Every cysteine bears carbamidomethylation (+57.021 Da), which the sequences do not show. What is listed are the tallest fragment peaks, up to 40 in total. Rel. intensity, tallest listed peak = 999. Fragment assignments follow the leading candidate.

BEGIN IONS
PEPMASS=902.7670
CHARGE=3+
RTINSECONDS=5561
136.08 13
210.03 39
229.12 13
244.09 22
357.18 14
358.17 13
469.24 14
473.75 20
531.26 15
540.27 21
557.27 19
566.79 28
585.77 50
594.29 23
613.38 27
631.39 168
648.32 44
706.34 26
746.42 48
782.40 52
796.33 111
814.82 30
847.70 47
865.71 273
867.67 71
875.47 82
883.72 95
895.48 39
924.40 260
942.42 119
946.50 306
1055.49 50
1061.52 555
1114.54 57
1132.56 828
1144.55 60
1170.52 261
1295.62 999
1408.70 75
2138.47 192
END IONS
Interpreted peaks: y5 631.39, y6 746.42, y7 875.47, y8 946.50, y8(2+) 473.75, y9 1061.52, y9(2+) 531.26, y10 1132.56, y10(2+) 566.79, y11 1295.62, y11(2+) 648.32, y12 1408.70, b9 942.42, b10 1055.49, b11 1170.52, b11(2+) 585.77, b13(2+) 706.34, y5-H2O 613.38, y10-H2O 1114.54, b9-H2O 924.40, ID internal 229.12, DQ internal 244.09, IDQ internal 357.18, Y immonium 136.08
ID: EGPTKDNAEIDQLYADAEDQRLSK, probability 0.90
PTMs: none
Chemical formula: C113H180N32O45
Theoretical neutral mass: 2705.2780 Da
Protein: Glycerol-3-phosphate acyltransferase (CHLRE_06g273250v5, H9CTH0)
Protein positions: 48-71

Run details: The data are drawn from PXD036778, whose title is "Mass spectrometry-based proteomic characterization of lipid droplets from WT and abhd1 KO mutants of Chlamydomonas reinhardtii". Source species: Chlamydomonas reinhardtii. Experimental condition: material: isolated lipid droplets; treatment: nitrogen starvation; genotype: wild type. The proteins had been digested by trypsin. Recorded on Q Exactive HF.